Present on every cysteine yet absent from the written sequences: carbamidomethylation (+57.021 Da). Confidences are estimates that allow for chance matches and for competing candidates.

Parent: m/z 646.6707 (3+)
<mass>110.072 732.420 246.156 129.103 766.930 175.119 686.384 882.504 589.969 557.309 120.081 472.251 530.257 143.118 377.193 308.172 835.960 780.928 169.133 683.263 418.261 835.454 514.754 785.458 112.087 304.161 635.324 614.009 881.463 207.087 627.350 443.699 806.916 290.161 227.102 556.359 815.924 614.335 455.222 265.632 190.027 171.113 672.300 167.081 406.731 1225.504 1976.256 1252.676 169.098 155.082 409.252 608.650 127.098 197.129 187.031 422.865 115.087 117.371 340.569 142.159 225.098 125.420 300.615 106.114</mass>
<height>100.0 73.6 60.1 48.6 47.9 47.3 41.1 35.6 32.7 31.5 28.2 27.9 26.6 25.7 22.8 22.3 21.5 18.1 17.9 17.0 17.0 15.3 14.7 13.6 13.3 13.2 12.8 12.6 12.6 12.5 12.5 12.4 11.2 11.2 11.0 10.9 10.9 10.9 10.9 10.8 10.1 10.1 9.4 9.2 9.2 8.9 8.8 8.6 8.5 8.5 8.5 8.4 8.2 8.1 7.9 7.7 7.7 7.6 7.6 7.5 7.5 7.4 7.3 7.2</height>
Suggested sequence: AVHS[+79.9663]PIRSQPVTLPEAR [99%]
Mods: phosphorylation on S4
Formula: C81H137N26O27P
Calculated monoisotopic mass: 1936.9884 Da
Explained intensity: 61%
Bond coverage: 10 of 16
Species: Homo sapiens
Order not shown by the fragments: A1-V2, P5-I6, R7-Q9, T12-L13, P14-E15
Assigned peaks: immonium H 110.072, y13++ 732.420, y2 246.156, y14-H3PO4++ 766.930, y1 175.119, y6 686.384, y8 882.504, y15+++ 589.969, y4 472.251, a2 143.118, b4-H3PO4 377.193, b3 308.172, y15-H3PO4++ iso1 835.960, PV-CO internal 169.133, y15-H3PO4++ 835.454, y7 785.458, immonium R-NH3 112.087, prec-H3PO4+++ 614.009, y11++ 627.350, y14-H2O++ 806.916, b3-H2O 290.161, PE internal 227.102, y14++ 815.924, prec-H3PO4+++ iso1 614.335, y4-NH3 455.222, b2 171.113, PV internal 197.129

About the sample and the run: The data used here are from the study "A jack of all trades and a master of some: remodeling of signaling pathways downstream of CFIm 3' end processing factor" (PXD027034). The sample comes from Homo sapiens. Conditions of this sample: material: cultured cells (cell line). The experiment used Q Exactive HF as its mass spectrometer.